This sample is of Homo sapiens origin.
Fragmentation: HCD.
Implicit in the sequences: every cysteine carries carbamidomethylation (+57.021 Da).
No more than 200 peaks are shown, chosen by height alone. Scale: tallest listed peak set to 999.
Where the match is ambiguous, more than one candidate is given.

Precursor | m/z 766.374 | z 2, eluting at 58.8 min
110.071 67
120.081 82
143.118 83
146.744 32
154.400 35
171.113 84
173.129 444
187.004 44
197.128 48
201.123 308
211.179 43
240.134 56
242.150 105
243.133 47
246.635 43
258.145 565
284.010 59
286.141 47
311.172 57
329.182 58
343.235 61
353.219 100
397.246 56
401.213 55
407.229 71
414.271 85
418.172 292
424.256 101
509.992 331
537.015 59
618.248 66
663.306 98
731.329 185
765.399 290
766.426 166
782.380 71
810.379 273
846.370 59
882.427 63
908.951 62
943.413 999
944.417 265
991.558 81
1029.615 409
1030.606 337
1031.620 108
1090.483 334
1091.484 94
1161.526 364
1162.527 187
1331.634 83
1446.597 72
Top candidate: SLGLAFPDLAEHFD [confident]
Chemical formula: C71H102N16O22 | Intensity explained: 61% | Species: Homo sapiens | Order taken from the database: S1-L2, A10-E11, H12-D14
Explained peaks: immonium H (110.07); immonium F (120.08); LG-CO internal (143.12); LG internal (171.11); a2 (173.13); b2 (201.12); b3-H2O (240.13); GLA internal (242.15); b3 (258.15); b4-H2O (353.22); y3 (418.17); b5-H2O (424.26); y5 (618.25); PDLAEH internal (663.31); y6 (731.33); y7 (846.37); y8 (943.41); y8 isotope (944.42); y9 (1090.48); y9 isotope (1091.48); y10 (1161.53); y10 isotope (1162.53); y12 (1331.63)